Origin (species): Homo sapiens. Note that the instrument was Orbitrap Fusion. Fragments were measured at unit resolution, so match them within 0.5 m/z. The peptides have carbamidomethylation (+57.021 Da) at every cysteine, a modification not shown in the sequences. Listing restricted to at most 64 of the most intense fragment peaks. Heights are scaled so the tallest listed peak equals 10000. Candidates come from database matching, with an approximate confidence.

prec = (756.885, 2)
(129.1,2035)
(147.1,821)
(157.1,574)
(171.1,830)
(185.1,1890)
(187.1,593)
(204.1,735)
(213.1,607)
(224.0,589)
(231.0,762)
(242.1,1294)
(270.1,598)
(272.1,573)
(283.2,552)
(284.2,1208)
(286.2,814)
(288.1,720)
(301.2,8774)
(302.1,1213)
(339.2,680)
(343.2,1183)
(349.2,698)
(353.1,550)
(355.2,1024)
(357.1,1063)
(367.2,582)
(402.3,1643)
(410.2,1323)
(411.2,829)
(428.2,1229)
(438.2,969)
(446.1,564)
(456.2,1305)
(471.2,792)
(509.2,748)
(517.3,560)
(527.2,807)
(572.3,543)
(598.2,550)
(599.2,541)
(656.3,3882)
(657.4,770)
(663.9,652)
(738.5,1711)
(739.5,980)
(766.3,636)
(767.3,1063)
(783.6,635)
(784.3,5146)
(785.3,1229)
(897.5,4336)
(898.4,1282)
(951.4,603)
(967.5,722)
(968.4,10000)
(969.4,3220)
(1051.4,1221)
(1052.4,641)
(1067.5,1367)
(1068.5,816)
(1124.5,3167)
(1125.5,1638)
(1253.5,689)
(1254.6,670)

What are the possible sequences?
ASTEGVAIQGQQGTR[+10.0083], probability 99%

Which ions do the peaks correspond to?
y9 at 968.4; y7 at 784.3; y8 at 897.5; y6 at 656.3; y9 isotope at 969.4; y11 at 1124.5; y1 at 185.1; y11 isotope at 1125.5; y10 at 1067.5; b3-18 at 242.1; y8 isotope at 898.4; y7 isotope at 785.3; b5-18 at 428.2; y3 at 343.2; y7-17 at 767.3; y10 isotope at 1068.5; y2 at 286.2; b6-18 at 527.2; y4 at 471.2; y6 isotope at 657.4; y12 at 1253.5; y12 isotope at 1254.6; y7-18 at 766.3; y9-17 at 951.4; b5 at 446.1; a6 at 517.3; b7-18 at 598.2